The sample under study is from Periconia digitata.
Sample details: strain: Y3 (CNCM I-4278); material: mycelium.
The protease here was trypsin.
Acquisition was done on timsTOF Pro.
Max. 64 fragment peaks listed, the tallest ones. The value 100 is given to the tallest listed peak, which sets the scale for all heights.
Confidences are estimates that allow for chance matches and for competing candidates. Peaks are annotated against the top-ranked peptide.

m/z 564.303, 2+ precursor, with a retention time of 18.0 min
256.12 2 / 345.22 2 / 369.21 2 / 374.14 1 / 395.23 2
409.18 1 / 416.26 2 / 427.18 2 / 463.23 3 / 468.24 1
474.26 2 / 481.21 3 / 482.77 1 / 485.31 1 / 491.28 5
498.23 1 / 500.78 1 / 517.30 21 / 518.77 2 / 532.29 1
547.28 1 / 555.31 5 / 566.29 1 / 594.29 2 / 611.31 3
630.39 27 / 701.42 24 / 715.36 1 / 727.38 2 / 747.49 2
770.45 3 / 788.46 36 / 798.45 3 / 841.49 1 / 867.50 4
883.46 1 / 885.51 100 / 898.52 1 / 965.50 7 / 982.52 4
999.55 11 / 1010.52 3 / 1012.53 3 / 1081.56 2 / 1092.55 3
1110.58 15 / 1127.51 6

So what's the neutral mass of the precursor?
It is 1126.591 Da, since (m/z − 1.00728) × 2 gives that value.

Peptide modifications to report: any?
No, nothing to report.

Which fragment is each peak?
345.22 is y3 | 416.26 is y4 | 517.30 is y5 | 630.39 is y6 | 701.42 is y7 | 788.46 is y8 | 885.51 is y9 | 999.55 is y10 | 498.23 is b6 | 611.31 is b7 | 770.45 is y8-H2O | 867.50 is y9-H2O | 982.52 is y10-NH3 | 491.28 is y10-H2O++ | 409.18 is b5-H2O | 555.31 is p-H2O++ | 369.21 is int(PSAL)

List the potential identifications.
GANPSALTAAVR [secure, 99%]

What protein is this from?
Thioredoxin domain-containing protein (PDIGIT_LOCUS15372, A0A9W4UWU3), residues 95 to 106.

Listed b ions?
b6 and b7.